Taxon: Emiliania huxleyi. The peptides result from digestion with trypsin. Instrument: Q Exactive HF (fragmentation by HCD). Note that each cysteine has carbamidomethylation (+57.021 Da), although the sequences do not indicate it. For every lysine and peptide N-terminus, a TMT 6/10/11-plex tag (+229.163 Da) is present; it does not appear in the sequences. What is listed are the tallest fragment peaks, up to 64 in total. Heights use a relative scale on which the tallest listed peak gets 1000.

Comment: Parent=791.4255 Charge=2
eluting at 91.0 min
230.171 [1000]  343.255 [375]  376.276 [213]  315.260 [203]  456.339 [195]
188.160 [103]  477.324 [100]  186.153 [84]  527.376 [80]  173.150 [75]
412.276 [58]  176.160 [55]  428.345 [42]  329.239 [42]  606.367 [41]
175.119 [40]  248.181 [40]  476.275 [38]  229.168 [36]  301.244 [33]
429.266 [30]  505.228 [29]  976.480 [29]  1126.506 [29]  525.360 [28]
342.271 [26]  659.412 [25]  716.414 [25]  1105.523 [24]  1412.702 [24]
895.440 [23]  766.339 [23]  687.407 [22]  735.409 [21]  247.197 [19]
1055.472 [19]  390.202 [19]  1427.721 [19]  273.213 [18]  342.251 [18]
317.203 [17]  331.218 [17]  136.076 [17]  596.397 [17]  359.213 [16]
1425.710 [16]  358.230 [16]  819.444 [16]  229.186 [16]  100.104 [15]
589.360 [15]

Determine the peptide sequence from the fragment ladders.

Charge 2+ and m/z 791.4255 put the neutral mass of the precursor at 1580.836 Da.

y ladder as read from the C-terminus, with water plus a proton (19.018) as the base:
y1 376.276: +357.258 = K(+229.16)
y2 477.324: +101.048 = T
y3 606.367: +129.043 = E
y4 735.409: +129.042 = E
y5 895.440: +160.031 = C(+57.02)
y6 1055.472: +160.032 = C(+57.02)
y7 1126.506: +71.034 = A
Final y -> MH+: 455.34 = maybe L/I + L/I, after taking off the terminal +229.16

From a start of one proton (1.007), the b ions read from the N-terminal end:
b1 343.255: +342.248 = L/I with the terminal +229.16
b2 456.339: +113.084 = L/I
b3 527.376: +71.037 = A
b4 687.407: +160.031 = C(+57.02)
b6 976.480: +289.073 = possibly C(+57.02) + E (order not shown)
b7 1105.523: +129.043 = E
From the end of the b ladder to the whole peptide (MH+, less water): 458.31 = possibly K(+229.16) + T (order not shown)

The matched sequence, LLACCEETK, has a theoretical mass of 1580.831 Da. Note that the steps do not separate L from I.

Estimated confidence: firm
Peak annotations: 230.171 cleaved tag, 343.255 b(1), 376.276 y(1), 315.260 a(1), 456.339 b(2), 477.324 y(2), 527.376 b(3), 428.345 a(2), 606.367 y(3), 976.480 b(6), 1126.506 y(7), 659.412 a(4), 1105.523 b(7), 895.440 y(5), 687.407 b(4), 735.409 y(4), 1055.472 y(6)